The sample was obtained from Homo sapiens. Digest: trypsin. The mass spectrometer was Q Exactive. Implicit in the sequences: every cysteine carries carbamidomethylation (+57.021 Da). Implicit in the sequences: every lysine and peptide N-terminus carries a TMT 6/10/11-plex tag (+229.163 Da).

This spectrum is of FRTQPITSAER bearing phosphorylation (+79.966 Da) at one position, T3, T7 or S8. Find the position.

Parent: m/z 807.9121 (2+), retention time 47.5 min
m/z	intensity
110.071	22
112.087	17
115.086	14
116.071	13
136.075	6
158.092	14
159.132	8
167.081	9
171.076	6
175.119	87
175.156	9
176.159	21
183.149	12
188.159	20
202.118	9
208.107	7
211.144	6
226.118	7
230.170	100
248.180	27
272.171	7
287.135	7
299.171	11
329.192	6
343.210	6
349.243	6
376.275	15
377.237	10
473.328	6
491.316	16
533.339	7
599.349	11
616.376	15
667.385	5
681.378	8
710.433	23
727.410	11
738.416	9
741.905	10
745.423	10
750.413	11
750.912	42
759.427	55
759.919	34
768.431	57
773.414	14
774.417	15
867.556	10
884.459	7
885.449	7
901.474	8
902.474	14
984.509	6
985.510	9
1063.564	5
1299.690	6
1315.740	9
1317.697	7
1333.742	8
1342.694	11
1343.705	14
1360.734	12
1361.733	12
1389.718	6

y7 at 773.414 and y8 at 901.474 can be matched with the modification on T3, but not with it on T7. With the modification on T3 there is a fit to y7 at 773.414 and y8 at 901.474; with it on S8 there is not. The site is T3: FRT(ph)QPITSAER.

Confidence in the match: 0.98
Explained peaks: 112.087 [R-NH3 immonium], 158.092 [y1-NH3], 175.119 [y1], 230.170 [whole tag], 287.135 [y2-NH3], 349.243 [a1], 377.237 [b1], 533.339 [b2], 616.376 [b3-H3PO4], 773.414 [y7], 901.474 [y8], 984.509 [y9-H3PO4]